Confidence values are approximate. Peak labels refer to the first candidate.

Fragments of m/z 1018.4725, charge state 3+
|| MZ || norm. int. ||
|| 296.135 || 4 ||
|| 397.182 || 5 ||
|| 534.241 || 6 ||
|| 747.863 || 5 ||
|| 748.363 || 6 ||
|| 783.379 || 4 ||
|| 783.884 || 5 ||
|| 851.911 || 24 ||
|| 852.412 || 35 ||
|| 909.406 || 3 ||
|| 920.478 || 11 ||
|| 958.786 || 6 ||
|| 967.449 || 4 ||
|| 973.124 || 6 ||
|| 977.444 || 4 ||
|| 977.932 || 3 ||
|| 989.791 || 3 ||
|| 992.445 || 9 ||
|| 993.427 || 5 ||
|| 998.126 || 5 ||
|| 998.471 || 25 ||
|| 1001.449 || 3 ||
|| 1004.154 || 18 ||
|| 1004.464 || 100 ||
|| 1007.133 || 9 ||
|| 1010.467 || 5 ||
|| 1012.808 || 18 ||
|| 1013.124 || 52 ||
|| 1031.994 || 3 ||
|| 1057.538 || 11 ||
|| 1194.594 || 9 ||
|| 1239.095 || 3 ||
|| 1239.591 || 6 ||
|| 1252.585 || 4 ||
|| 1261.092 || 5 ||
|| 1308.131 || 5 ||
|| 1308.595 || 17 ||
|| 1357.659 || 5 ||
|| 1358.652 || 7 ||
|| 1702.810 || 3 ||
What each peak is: b3 = 296.135 | b4 = 397.182 | b5 = 534.241 | y13²⁺ = 747.863 | y13²⁺ 13C = 748.363 | y14²⁺ = 783.379 | y14²⁺ 13C = 783.884 | y15²⁺ = 851.911 | y15²⁺ 13C = 852.412 | y9 = 920.478 | y10 = 1057.538 | y11 = 1194.594 | b24-H2O²⁺ = 1308.595 | y12 = 1357.659 | y12 13C = 1358.652 | y15 = 1702.810
Candidate sequences:
1. HGTTHGQTGDTTR[+0.9840]HAHYHHGLTTQTGSR | tentative
Measured neutral mass: 3052.396 Da

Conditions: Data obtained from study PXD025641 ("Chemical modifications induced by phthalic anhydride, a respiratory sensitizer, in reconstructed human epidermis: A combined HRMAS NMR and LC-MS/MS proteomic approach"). Source organism: Homo sapiens. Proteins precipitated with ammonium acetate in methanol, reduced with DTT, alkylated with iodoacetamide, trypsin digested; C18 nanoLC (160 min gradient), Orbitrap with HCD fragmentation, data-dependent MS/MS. The sample: material: reconstructed human epidermis. For digestion, trypsin was used. The experiment used Q Exactive HF as its mass spectrometer.